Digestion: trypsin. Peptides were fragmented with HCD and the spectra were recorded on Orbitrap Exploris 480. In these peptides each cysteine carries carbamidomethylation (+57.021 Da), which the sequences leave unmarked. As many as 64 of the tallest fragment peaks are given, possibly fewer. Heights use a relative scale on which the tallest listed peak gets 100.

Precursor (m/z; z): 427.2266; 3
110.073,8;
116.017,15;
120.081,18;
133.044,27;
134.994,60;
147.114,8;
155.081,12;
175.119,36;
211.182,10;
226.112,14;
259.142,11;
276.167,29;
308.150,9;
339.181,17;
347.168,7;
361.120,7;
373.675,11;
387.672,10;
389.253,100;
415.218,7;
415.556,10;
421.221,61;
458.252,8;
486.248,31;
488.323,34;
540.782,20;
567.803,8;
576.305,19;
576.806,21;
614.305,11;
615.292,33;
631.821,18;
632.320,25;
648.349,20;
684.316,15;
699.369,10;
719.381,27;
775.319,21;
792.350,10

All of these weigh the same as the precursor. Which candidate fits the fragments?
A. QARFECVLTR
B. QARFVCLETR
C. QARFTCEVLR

Choice A (QARFECVLTR). Series b and y, matched ions: 9 for A, 4 for B and 3 for C.

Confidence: 0.99
What each peak is: 389.253 [y3]; 421.221 [p-H2O 3+]; 175.119 [y1]; 488.323 [y4]; 615.292 [b5-NH3]; 486.248 [b4-NH3]; 276.167 [y2]; 133.044 [C(cam) immonium]; 632.320 [b5]; 775.319 [b6-NH3]; 576.806 [y9 2+ isotope]; 540.782 [y8 2+]; 648.349 [y5]; 576.305 [y9 2+]; 120.081 [F immonium]; 339.181 [b3-NH3]; 259.142 [y2-NH3]; 614.305 [b5-H2O]; 792.350 [b6]; 387.672 [b6-H2O 2+]; 308.150 [b5-NH3 2+]